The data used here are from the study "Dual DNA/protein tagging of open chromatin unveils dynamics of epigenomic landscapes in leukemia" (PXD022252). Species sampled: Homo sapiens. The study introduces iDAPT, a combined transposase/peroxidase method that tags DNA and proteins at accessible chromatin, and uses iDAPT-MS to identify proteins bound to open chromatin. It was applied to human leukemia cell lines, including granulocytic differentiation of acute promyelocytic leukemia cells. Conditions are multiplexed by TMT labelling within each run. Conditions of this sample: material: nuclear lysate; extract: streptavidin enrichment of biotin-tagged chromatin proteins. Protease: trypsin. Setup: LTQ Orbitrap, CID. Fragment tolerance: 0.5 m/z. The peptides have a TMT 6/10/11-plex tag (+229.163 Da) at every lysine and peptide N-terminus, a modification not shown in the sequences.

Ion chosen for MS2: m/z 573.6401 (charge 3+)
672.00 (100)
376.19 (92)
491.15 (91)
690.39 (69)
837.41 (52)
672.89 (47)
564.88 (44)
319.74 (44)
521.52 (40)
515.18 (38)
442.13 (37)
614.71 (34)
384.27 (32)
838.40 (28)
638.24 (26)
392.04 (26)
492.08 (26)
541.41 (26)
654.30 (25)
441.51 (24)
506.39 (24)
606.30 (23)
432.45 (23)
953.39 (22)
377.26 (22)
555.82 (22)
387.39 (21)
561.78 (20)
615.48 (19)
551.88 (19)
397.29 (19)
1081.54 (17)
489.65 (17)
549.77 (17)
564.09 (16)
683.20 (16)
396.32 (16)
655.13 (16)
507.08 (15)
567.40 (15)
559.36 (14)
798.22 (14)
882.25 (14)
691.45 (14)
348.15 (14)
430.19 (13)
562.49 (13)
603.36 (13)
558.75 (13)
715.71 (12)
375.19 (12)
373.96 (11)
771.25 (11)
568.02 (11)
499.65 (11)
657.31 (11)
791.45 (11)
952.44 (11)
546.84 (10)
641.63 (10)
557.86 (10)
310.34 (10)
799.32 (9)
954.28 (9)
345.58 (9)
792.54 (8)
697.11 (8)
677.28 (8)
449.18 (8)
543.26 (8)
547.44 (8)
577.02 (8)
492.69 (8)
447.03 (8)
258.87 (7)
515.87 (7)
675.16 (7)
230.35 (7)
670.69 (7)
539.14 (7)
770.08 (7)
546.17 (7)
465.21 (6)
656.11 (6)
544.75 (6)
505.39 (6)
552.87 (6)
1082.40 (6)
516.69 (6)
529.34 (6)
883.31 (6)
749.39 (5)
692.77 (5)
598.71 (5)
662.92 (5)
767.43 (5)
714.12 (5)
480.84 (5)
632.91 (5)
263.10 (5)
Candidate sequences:
1. SIFIFDEM[Oxidation]DK, moderate
2. SLFLFDEM[Oxidation]DK, very low
The I/L forms fit the peaks equally well.
Precursor neutral mass: 1717.898 Da
Assigned peaks under the best match:
  319.74 y3 2+
  376.19 y1
  377.26 y1 M+1
  384.27 y4 2+
  430.19 b2
  442.13 y5 2+
  491.15 y2
  492.08 y2 M+1
  515.18 y6 2+
  541.41 b7 2+
  614.71 b8 2+
  638.24 y3
  672.00 b9 2+
  690.39 b4
  691.45 b4 M+1
  692.77 y9-H2O 2+
  767.43 y4
  837.41 b5
  838.40 b5 M+1
  882.25 y5
  883.31 y5 M+1
  952.44 b6
  1081.54 b7
  1082.40 b7 M+1